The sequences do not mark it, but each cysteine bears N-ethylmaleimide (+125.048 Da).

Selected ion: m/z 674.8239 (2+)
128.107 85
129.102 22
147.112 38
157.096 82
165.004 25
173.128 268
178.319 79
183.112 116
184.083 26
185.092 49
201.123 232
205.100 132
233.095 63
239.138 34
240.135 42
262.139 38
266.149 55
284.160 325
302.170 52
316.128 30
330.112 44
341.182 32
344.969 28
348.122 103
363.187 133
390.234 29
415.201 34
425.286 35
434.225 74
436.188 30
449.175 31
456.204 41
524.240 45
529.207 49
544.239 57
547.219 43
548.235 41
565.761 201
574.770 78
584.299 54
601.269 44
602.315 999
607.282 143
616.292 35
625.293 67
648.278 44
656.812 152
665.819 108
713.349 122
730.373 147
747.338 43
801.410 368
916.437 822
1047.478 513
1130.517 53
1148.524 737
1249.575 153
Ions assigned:
mz,ion
129.10,y1-H2O
147.11,y1
173.13,a2
183.11,b2-H2O
201.12,b2
205.10,int. TM-CO
233.10,int. TM
240.14,int. PAA
262.14,y2
284.16,b3-H2O
302.17,b3
330.11,int. TMD-H2O
341.18,int. PAAT
348.12,int. TMD
363.19,y3
415.20,b4-H2O
434.23,y4
524.24,y10^2+
548.24,b5
565.76,y11-H2O^2+
574.77,y11^2+
584.30,y6-H2O
601.27,b6-H2O
602.32,y6
616.29,y12-H2O^2+
625.29,y12^2+
665.82,p-H2O^2+
713.35,y7-NH3
730.37,y7
747.34,b7
801.41,y8
916.44,y9
1047.48,y10
1130.52,y11-H2O
1148.52,y11
1249.58,y12
Assignment: VTTMDAQPAATDK
Estimated confidence: secure, 99%
Could also be: nothing close
Mods: none | Molecular formula: C55H93N15O22S | Calculated mass: 1347.6340 Da | Precursor error: -0.6 ppm | Matched intensity: 85% | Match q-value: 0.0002

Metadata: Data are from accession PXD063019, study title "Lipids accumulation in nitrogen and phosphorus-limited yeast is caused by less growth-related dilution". The study's record names Yarrowia lipolytica and Rhodotorula toruloides. Sample conditions: strain: IFO0880; material: cells; method: label-free data-dependent acquisition, Orbitrap Fusion Lumos. Cleavage enzyme: trypsin. The method of fragmentation was HCD.